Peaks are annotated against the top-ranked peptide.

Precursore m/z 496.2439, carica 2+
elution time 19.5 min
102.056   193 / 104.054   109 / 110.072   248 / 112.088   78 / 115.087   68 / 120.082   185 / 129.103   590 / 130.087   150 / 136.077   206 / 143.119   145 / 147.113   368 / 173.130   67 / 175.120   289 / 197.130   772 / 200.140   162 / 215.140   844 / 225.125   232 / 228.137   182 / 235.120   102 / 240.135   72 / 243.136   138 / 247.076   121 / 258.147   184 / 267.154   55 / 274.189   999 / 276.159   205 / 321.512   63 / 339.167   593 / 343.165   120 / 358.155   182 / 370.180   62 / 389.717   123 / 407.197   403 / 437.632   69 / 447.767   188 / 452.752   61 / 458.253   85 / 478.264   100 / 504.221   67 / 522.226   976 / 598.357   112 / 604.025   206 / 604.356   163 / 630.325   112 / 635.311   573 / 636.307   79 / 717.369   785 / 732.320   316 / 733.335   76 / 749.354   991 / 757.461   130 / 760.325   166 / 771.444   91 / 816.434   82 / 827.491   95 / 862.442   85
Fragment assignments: 147.113 is y1 +K | 276.159 is y2 +E | 407.197 is y3 +M | 522.226 is y4 +D | 635.311 is y5 +L | 749.354 is y6 +N | 862.442 is y7 +L | 243.136 is b2 +EL | 129.103 is y1-18 | 130.087 is y1-17 | 258.147 is y2-18 | 504.221 is y4-18 | 732.320 is y6-17 | 225.125 is b2-18 | 339.167 is b3-18 | 102.056 is a1 | 215.140 is a2 | 200.140 is int. LN-28 | 228.137 is int. LN | 247.076 is int. DM | 343.165 is int. NLD | 104.054 is Imm-M
Peptide: ELNLDMEK (99%)
Modifications: none | Monoisotopic mass: 990.4692 Da | Error: +4.1 ppm | Share of listed intensity explained: 55% | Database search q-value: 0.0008 | Observed mass: 990.473 Da

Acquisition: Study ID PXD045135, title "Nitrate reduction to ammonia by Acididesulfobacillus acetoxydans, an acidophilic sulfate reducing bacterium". The biological material was derived from Acididesulfobacillus acetoxydans. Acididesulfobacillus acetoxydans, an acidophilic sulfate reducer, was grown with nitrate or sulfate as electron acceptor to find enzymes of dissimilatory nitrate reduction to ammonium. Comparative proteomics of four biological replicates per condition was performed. Experimental condition: strain: DSM 29876; material: cells; medium: anoxic basal medium with glycerol and yeast extract; time: mid-exponential phase; treatment: sulfate as electron acceptor (20 mM sulfate). Proteins were proteolysed with trypsin. Spectra were acquired by HCD fragmentation; the instrument was Orbitrap Exploris 480.